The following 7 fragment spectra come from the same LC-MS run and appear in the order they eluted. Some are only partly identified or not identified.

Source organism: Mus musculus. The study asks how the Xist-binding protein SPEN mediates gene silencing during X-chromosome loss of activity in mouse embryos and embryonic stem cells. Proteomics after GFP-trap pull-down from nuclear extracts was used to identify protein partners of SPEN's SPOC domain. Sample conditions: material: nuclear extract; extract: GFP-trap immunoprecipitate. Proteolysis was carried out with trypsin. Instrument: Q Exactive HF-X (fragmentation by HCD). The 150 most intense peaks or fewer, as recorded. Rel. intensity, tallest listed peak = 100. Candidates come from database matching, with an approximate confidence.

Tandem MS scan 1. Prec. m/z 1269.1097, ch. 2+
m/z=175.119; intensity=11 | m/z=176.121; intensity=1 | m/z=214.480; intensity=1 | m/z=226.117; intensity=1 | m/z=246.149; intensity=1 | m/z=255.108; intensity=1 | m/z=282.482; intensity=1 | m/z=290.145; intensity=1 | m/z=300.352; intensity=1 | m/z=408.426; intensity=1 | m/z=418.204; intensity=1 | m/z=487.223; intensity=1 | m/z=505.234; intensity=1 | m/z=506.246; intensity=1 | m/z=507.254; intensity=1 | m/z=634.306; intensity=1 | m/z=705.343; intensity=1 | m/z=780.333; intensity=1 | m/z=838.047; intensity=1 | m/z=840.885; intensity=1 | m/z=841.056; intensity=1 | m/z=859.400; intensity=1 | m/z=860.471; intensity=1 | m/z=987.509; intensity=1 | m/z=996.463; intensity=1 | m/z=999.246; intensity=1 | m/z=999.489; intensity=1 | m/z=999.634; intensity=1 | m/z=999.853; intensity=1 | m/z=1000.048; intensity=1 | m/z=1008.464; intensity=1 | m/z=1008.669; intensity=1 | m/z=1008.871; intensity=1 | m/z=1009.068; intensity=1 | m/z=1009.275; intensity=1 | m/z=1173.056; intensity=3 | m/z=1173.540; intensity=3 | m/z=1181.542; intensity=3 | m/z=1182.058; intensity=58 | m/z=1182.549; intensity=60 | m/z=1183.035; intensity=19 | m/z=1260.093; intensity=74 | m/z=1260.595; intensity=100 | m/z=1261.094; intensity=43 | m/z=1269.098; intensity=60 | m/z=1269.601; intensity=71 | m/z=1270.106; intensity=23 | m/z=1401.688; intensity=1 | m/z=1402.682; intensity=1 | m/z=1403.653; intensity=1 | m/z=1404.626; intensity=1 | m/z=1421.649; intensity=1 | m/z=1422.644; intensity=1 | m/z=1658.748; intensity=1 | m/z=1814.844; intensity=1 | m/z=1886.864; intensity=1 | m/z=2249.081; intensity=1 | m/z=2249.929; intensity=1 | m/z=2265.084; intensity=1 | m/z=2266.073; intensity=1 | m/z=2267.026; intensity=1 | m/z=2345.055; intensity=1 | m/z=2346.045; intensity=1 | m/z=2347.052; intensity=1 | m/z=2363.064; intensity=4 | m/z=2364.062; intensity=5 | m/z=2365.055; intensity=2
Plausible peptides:
1. QPFNPAEESQTFLQLTALCQDR as its M+1 isotope (prob. 55%)
2. none of these (prob. 45%)
Labelled peaks: p-NH3++ iso1 = 1260.595; p-NH3++ = 1260.093; p-NH3++ iso2 = 1261.094; y(1) = 175.119; b(21)-NH3 iso1 = 2346.045; b(21)-NH3 iso2 = 2347.052; y(6) = 705.343; y(5) = 634.306; y(1) iso1 = 176.121; b(21)-NH3 = 2345.055; y(3) = 418.204; y(2) = 290.145; b(16)-NH3 = 1814.844; b(4) = 487.223; b(2) = 226.117

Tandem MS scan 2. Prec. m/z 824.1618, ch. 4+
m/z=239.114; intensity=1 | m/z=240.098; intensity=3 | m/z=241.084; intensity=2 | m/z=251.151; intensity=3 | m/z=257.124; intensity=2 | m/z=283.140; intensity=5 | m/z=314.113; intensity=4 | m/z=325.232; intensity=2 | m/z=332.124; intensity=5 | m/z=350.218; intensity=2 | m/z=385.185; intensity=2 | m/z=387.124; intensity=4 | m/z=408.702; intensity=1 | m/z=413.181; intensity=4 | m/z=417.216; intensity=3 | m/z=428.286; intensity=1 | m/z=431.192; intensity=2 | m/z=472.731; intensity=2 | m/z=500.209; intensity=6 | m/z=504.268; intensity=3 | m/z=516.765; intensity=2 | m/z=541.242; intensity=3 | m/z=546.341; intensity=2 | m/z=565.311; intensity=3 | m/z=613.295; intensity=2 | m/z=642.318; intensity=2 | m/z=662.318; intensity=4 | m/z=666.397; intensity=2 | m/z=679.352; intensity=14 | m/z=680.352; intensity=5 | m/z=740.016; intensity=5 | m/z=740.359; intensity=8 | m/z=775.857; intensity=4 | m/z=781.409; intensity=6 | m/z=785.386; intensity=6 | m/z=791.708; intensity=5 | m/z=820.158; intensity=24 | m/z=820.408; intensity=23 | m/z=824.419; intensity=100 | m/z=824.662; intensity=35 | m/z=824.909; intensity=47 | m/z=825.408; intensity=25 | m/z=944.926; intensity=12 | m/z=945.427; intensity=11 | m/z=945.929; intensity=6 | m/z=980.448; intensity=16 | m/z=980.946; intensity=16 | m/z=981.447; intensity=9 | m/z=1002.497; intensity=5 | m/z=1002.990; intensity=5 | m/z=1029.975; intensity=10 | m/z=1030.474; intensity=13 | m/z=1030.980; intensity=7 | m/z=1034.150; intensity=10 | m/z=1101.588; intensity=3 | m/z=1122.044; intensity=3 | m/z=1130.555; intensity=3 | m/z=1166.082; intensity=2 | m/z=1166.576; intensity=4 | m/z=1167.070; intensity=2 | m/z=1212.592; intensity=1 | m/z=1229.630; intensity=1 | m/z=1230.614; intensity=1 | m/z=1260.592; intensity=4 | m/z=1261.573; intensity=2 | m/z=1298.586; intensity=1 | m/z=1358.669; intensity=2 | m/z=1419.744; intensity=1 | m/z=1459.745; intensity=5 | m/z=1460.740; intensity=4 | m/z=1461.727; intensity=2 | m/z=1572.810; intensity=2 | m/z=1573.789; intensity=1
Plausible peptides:
1. HLVTNNPGQAQQSDSAAITEQLATDQGGPSKK as its M+2 isotope (prob. 90%)
Chemical formula: C136H223N43O52
Labelled peaks: y(24)+++ = 820.408; b(6) = 679.352; internal PGQ = 283.140; y(20)++ = 1002.497; y(20)++ iso1 = 1002.990; y(14) = 1459.745; b(6) iso1 = 680.352; y(23)++ iso1 = 1166.576; b(6)-NH3 = 662.318; y(14) iso1 = 1460.740; b(2) = 251.151; b(5) = 565.311; y(22)-NH3++ = 1122.044; b(8)++ = 417.216; y(11) = 1101.588; y(22)++ = 1130.555; b(10)++ = 516.765; internal GQAQ = 385.185; b(9)-NH3++ = 472.731; internal GQA = 257.124; y(23)++ = 1166.082; y(23)++ iso2 = 1167.070; y(15) = 1572.810; b(3) = 350.218; b(8)-NH3++ = 408.702

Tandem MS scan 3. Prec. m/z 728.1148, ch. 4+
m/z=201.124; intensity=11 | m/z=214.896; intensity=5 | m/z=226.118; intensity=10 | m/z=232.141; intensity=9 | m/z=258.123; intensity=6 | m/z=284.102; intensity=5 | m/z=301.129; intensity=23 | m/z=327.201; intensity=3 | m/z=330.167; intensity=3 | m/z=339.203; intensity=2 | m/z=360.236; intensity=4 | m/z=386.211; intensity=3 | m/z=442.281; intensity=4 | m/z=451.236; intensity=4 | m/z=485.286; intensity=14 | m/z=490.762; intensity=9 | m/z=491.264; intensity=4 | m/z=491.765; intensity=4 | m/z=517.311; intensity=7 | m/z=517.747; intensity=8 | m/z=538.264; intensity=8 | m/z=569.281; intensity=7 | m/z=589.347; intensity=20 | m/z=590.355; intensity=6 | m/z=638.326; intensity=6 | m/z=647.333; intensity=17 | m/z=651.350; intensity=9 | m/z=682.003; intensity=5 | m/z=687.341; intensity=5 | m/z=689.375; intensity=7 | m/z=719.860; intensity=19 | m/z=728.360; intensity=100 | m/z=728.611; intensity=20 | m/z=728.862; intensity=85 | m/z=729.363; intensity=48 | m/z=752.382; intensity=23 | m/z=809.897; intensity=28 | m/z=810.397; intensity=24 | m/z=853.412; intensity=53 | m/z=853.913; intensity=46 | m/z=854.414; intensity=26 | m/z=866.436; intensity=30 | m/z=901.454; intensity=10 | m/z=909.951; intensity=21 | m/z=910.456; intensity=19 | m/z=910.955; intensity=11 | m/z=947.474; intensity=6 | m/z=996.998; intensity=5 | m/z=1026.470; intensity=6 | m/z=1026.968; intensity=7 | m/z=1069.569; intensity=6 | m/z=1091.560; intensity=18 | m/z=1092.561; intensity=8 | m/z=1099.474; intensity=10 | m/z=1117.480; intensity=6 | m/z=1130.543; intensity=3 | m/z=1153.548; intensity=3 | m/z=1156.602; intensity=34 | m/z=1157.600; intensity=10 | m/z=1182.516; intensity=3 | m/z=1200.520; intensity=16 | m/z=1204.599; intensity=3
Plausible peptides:
1. SLEAHLSAGPQLSN(deam)GHRPNTHDFPLGR (prob. 85%)
2. none of these (prob. 15%)
Chemical formula: C125H193N41O40; Error: -0.9 ppm
Labelled peaks: y(15)++ = 853.412; y(15)++ iso1 = 853.913; b(9) = 866.436; y(14)++ = 809.897; y(15)++ iso2 = 854.414; y(14)++ iso1 = 810.397; y(13)++ = 752.382; y(16)++ = 909.951; y(5) = 589.347; y(16)++ iso1 = 910.456; b(11) = 1091.560; b(2) = 201.124; y(16)++ iso2 = 910.955; internal PQ = 226.118; y(16)-NH3++ = 901.454; y(2) = 232.141; b(6) = 651.350; b(5) = 538.264; b(11) iso1 = 1092.561; y(15)+++ = 569.281; y(5) iso1 = 590.355; y(18)+++ = 682.003; y(6)-NH3 = 687.341; y(4) = 442.281; b(3) = 330.167; internal PQL = 339.203

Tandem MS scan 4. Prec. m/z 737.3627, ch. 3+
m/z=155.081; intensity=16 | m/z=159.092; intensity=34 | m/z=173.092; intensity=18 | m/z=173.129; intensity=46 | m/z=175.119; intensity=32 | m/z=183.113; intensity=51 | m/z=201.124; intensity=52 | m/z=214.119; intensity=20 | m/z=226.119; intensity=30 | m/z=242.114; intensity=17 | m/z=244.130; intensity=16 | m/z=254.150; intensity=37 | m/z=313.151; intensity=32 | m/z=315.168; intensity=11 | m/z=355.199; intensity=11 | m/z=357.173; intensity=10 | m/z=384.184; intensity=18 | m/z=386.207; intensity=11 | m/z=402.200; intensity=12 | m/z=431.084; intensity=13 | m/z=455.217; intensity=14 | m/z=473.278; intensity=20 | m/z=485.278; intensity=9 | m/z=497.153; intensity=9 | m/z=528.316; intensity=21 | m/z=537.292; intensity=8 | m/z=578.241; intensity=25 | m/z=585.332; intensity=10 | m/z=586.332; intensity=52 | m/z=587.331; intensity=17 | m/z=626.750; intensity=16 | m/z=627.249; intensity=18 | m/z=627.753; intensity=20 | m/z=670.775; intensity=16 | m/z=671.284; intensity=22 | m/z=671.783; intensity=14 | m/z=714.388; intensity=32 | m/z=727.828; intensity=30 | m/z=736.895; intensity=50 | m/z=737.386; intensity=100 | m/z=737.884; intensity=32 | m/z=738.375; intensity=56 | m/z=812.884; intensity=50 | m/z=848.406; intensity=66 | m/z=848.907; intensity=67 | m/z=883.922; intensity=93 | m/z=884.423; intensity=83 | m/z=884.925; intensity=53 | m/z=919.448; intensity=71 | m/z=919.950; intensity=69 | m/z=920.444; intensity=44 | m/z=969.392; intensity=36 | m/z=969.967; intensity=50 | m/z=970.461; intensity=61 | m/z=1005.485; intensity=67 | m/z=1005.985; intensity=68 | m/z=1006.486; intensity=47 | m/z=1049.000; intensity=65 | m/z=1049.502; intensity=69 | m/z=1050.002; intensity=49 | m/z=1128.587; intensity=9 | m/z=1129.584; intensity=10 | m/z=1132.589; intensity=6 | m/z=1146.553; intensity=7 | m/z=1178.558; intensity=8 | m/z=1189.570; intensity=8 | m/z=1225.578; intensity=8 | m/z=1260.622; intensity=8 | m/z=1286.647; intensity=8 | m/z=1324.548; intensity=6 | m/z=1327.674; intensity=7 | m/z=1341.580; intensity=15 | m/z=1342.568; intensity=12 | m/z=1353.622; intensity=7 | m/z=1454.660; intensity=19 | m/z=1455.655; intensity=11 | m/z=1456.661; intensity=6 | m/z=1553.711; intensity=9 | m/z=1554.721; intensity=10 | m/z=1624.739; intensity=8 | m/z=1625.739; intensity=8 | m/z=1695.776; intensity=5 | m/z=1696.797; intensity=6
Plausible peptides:
1. ISATAAAAVLSRE(-h2o)PYM(ox)CVQCK (prob. 25%)
2. ISATAAAAVLS(-h2o)REPYM(ox)CVQCK (prob. 20%)
3. none of these (prob. 55%)
Same sequence; the site is what is uncertain.
Labelled peaks under the best match: y(16)++ = 883.922; y(16)++ iso1 = 884.423; y(17)++ = 919.448; y(17)++ iso1 = 919.950; y(20)++ iso1 = 1049.502; y(19)++ iso1 = 1005.985; y(15)++ iso1 = 848.907; y(19)++ = 1005.485; y(15)++ = 848.406; y(20)++ = 1049.000; y(18)++ iso1 = 970.461; y(16)++ iso2 = 884.925; b(2) = 201.124; b(2)-H2O = 183.113; y(18)++ = 969.967; y(14)++ = 812.884; y(20)++ iso2 = 1050.002; y(19)++ iso2 = 1006.486; a(2) = 173.129; y(17)++ iso2 = 920.444; b(3)-H2O = 254.150; y(12)++ = 727.828; internal ATA-H2O = 226.119; y(11)++ = 671.284; internal AAA = 214.119; y(12) = 1454.660; internal AT = 173.092; internal AT-H2O = 155.081; internal ATA = 244.130; y(11) = 1341.580; y(11)++ iso1 = 671.783; internal ATAA = 315.168; y(12) iso1 = 1455.655; b(4)-H2O = 355.199; y(13) iso1 = 1554.721; y(13) = 1553.711; y(11)-NH3 = 1324.548; y(12) iso2 = 1456.661

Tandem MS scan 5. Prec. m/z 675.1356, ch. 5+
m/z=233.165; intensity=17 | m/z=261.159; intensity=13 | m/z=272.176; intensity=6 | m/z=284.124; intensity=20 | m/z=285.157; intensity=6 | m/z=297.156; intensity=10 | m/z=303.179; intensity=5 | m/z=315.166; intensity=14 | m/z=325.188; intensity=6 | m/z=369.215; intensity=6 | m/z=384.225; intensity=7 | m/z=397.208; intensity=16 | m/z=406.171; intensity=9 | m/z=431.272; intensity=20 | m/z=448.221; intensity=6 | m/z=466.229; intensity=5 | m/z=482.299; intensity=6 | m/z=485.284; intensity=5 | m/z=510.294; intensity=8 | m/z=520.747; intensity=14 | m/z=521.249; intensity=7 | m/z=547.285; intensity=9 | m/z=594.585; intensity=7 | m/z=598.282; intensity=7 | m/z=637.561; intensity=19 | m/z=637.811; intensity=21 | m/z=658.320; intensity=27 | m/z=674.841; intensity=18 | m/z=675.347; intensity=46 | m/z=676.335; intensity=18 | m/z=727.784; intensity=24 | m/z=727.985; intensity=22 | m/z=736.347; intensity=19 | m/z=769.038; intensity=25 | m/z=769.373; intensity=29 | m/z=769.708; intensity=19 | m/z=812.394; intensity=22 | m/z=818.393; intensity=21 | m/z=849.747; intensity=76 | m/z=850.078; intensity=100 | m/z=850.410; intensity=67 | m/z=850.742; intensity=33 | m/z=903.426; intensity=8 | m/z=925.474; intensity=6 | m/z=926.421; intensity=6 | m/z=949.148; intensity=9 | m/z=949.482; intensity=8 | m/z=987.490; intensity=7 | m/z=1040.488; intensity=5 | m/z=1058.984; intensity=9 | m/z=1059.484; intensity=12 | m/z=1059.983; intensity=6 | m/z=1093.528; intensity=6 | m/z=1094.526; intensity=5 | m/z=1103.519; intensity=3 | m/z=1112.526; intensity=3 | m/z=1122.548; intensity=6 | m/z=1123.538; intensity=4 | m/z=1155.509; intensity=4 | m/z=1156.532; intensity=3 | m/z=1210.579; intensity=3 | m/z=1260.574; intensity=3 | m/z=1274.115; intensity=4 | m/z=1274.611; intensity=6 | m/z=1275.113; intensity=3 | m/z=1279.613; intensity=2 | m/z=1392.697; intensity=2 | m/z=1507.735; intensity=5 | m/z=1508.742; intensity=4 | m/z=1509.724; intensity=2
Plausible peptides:
1. NSLPDALLPNLLDRTPN(deam)EEIDHQNDDQRK (prob. 45%)
2. NSLPDALLPN(deam)LLDRTPNEEIDHQNDDQRK (prob. 15%)
3. NSLPDALLPNLLDRTPNEEIDHQNDDQRK as its M+1 isotope (prob. 10%)
4. none of these (prob. 30%)
Labelled peaks under the best match: y(3) = 431.272; y(8)++ = 520.747; b(3) = 315.166; b(3)-H2O = 297.156; y(24)+++ = 949.148; y(24)+++ iso1 = 949.482; y(7) = 903.426; y(8)++ iso1 = 521.249; b(6) = 598.282; y(25)+++ = 987.490; y(23)+++ = 925.474; y(8) = 1040.488; y(9) = 1155.509; y(18)-H2O++ = 1103.519; y(18)++ = 1112.526

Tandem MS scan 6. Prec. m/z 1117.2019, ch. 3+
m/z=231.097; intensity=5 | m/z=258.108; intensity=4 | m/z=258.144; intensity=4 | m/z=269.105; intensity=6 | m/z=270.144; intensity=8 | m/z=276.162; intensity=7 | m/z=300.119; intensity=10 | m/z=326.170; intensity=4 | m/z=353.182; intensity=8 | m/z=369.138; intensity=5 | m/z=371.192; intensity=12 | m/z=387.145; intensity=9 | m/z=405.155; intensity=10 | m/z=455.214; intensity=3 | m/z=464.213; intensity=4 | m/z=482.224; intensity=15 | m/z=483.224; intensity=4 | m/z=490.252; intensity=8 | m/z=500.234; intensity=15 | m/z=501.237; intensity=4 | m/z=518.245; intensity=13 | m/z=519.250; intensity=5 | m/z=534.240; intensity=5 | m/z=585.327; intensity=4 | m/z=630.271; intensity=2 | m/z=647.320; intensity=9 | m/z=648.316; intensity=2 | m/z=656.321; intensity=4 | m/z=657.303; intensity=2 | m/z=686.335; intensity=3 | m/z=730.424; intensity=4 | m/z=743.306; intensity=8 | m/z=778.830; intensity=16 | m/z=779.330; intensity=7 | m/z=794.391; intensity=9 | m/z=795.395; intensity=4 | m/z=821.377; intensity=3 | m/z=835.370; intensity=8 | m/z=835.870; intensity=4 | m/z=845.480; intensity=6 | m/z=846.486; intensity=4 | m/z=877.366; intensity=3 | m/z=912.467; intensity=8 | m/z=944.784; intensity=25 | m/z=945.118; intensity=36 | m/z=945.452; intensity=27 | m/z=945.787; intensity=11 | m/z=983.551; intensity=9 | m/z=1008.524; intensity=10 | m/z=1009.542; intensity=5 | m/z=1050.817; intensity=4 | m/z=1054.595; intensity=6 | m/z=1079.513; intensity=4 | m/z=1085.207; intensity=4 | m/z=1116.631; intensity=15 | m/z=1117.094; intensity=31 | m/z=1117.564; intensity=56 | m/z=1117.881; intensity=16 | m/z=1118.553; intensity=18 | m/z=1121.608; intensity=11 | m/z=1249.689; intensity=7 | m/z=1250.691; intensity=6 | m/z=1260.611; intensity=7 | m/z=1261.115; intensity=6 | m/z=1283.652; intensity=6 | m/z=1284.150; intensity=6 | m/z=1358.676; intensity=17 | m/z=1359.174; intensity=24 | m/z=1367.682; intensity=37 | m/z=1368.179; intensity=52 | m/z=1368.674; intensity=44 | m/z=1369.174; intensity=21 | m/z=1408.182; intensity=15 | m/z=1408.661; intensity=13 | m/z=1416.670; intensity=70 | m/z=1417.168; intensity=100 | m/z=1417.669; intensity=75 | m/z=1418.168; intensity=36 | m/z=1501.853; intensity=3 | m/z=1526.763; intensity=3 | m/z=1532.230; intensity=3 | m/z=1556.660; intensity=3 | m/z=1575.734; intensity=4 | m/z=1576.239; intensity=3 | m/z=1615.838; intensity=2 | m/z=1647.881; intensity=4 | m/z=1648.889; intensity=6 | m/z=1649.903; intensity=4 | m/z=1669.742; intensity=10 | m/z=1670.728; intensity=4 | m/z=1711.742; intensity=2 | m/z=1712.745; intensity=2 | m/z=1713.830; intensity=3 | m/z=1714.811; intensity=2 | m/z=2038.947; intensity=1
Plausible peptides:
1. LSSTEPAGSTESEMTKSS(ph)PLKITLFLEEEK (prob. 60%)
2. LSSTEPAGSTESEMTKS(ph)SPLKITLFLEEEK (prob. 15%)
3. LSSTEPAGSTES(ph)EMTKSSPLKITLFLEEEK (prob. 5%)
4. none of these (prob. 20%)
Same sequence; the site is what is uncertain.
Labelled peaks under the best match: y(25)++ iso1 = 1417.168; y(25)++ iso2 = 1417.669; y(25)++ = 1416.670; y(25)-H3PO4++ iso1 = 1368.179; y(25)-H3PO4++ iso2 = 1368.674; y(25)-H3PO4++ = 1367.682; y(25)++ iso3 = 1418.168; y(25)-H3PO4++ iso3 = 1369.174; b(5)-H2O = 500.234; b(5) = 518.245; b(4)-H2O = 371.192; y(9) = 1121.608; y(8) = 1008.524; y(5) = 647.320; y(6) = 794.391; b(3)-H2O = 270.144; a(5) = 490.252; y(21)++ = 1260.611; y(21)++ iso1 = 1261.115; y(23)-H3PO4++ iso1 = 1284.150; y(23)-H3PO4++ = 1283.652; y(4) = 534.240; internal TE = 231.097; b(5) iso1 = 519.250; y(29)+++ = 1079.513; b(5)-H2O iso1 = 501.237; y(6) iso1 = 795.395; y(12)++ = 730.424; y(2)-H2O = 258.144; b(7) = 686.335

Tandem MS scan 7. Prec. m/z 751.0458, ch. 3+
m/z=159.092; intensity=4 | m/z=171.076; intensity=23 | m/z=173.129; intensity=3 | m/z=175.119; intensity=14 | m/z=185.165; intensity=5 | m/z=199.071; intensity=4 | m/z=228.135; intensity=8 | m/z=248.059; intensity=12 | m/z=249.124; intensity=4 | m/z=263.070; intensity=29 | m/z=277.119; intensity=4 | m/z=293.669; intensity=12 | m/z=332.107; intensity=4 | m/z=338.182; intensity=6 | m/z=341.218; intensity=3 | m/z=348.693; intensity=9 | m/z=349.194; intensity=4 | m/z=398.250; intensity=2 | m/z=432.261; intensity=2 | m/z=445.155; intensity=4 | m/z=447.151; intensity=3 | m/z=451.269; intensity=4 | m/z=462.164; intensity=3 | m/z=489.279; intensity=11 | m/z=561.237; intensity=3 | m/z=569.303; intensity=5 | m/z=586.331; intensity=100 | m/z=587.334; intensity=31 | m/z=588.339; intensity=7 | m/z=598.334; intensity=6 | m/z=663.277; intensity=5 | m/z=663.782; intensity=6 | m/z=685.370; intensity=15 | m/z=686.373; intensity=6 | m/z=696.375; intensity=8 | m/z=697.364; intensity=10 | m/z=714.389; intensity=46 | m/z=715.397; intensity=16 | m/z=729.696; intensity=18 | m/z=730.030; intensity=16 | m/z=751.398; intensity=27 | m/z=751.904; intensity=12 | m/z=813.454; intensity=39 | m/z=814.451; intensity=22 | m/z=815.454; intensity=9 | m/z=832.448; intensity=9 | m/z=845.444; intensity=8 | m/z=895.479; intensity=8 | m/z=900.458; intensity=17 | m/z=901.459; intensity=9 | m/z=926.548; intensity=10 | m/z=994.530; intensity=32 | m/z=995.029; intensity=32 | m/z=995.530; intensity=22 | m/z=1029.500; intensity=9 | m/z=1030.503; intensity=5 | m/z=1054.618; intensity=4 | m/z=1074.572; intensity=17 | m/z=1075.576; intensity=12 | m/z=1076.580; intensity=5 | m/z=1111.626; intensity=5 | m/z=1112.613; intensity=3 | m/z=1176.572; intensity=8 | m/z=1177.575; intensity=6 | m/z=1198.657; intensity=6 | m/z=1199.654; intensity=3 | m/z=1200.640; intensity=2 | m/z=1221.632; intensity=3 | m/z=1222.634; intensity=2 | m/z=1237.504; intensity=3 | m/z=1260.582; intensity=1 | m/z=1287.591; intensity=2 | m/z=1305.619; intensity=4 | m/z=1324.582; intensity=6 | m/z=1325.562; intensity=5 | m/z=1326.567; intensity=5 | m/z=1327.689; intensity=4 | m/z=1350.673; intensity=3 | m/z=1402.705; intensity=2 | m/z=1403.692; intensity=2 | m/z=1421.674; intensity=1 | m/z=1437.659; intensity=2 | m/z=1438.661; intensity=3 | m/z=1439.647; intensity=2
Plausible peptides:
1. RLQFWTLEFESQSFLYR as its M+1 isotope (prob. 90%)
Chemical formula: C107H152N26O28
Labelled peaks: y(7) = 900.458; b(8) = 1074.572; y(5) = 685.370; y(1) = 175.119; b(8) iso1 = 1075.576; b(6) = 832.448; y(7) iso1 = 901.459; y(8) = 1029.500; y(9) = 1176.572; y(5) iso1 = 686.373; y(2) = 338.182; y(4) = 598.334; y(9) iso1 = 1177.575; b(8) iso2 = 1076.580; y(8) iso1 = 1030.503; y(3) = 451.269; Imm-W = 159.092; y(10) = 1305.619; b(10) = 1350.673; b(9) = 1221.632; b(3) = 398.250; b(9) iso1 = 1222.634; y(10)-H2O = 1287.591